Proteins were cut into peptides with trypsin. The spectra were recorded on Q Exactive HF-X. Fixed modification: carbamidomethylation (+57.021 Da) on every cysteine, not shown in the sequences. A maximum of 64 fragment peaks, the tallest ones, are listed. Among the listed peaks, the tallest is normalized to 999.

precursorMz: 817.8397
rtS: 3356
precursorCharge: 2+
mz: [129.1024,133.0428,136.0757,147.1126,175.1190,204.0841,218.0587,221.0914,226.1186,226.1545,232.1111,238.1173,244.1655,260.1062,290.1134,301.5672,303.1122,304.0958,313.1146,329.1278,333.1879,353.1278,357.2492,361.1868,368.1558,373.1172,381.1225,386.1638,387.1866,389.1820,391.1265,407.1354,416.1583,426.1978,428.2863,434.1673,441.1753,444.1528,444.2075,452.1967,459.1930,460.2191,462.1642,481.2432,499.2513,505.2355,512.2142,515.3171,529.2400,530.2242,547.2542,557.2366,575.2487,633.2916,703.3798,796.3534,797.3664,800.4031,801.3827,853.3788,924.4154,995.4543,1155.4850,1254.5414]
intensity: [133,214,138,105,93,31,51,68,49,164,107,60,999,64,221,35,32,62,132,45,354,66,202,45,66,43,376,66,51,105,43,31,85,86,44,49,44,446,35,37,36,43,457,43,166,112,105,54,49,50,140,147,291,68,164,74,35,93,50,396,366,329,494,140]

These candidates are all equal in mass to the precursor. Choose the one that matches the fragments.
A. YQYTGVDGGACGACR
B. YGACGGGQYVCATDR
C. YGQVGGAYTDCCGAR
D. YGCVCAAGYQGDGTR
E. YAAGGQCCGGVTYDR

Answer: D
b and y ions matched in the spectrum: 1 for A, 2 for B, 5 for C, 12 for D and 1 for E.

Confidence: 0.99
Peak labels:
| m/z | ion |
|---|---|
| 1155.4850 | y11 |
| 853.3788 | y8 |
| 381.1225 | b3 |
| 924.4154 | y9 |
| 333.1879 | y3 |
| 995.4543 | y10 |
| 133.0428 | imm(C(cam)) |
| 1254.5414 | y12 |
| 136.0757 | imm(Y) |
| 505.2355 | y5 |
| 175.1190 | y1 |
| 796.3534 | y7 |
| 633.2916 | y6 |
| 221.0914 | b2 |
| 353.1278 | a3 |
| 303.1122 | internal CAA |